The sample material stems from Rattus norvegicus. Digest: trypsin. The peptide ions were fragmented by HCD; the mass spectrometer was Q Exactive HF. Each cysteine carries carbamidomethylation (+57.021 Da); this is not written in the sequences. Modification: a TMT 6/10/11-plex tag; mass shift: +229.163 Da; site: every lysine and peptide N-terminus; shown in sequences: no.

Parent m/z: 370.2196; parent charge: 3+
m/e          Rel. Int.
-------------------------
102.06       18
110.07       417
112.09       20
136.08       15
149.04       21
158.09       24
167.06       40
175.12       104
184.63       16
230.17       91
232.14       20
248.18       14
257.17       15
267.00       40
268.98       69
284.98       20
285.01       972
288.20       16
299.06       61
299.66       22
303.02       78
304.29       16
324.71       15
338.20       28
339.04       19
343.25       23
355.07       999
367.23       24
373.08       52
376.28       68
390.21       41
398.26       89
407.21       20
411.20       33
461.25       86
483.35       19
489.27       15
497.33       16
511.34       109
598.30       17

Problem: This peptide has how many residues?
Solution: Number of residues: 8.

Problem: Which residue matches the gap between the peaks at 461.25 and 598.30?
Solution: With a residue mass of 137.06, histidine (H) matches the gap of 137.05.

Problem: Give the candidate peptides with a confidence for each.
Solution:
#1 PALHASQR - 98%

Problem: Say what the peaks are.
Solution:
  175.12 y1 +R
  390.21 y3 +SQ
  461.25 y4 +A
  598.30 y5 +H
  299.66 y5(2+)
  398.26 b2 +PA
  511.34 b3 +L
  324.71 b4(2+) +H
  158.09 y1-NH3
  483.35 a3
  110.07 imm H
  112.09 imm R-NH3
  230.17 intact tag